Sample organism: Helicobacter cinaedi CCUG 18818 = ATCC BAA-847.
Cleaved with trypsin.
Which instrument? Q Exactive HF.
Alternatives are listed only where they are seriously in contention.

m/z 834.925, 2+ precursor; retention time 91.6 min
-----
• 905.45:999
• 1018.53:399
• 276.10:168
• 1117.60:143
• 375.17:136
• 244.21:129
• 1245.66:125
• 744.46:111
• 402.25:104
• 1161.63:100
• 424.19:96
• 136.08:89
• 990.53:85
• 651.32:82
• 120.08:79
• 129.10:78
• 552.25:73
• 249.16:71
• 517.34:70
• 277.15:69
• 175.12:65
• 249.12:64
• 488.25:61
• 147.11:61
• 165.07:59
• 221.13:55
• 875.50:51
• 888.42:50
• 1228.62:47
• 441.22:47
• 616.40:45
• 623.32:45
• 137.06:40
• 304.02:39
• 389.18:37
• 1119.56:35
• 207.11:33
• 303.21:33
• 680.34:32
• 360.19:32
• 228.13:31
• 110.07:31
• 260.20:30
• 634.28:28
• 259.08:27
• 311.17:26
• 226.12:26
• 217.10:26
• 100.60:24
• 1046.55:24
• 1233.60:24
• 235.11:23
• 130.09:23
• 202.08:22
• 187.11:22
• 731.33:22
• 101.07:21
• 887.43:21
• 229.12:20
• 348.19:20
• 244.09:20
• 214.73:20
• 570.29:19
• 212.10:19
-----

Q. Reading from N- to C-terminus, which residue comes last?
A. Arginine, written R.

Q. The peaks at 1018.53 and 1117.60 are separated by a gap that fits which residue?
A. Taking the difference yields 99.07, in agreement with valine (V), residue mass 99.07.

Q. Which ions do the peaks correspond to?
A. 175.12: y1, 402.25: y3, 680.34: y5, 905.45: y7, 1018.53: y8, 1117.60: y9, 1245.66: y10, 277.15: b2, 424.19: b3, 552.25: b4, 651.32: b5, 887.43: y7-H2O, 888.42: y7-NH3, 360.19: b3-CH4SO, 488.25: b4-CH4SO, 249.16: a2, 623.32: a5, 226.12: internal-PQ, 228.13: internal-QV, 276.10: internal-M[Oxidation]Q, 375.17: internal-M[Oxidation]QV, 389.18: internal-LM[Oxidation]Q, 731.33: internal-PQYDNI, 101.07: imm(Q), 136.08: imm(Y)

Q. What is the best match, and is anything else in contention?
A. YLM[Oxidation]QVIPQYDNIR
Match confidence: 0.99
Next best: -

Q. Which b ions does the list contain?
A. b2, b3, b4 and b5.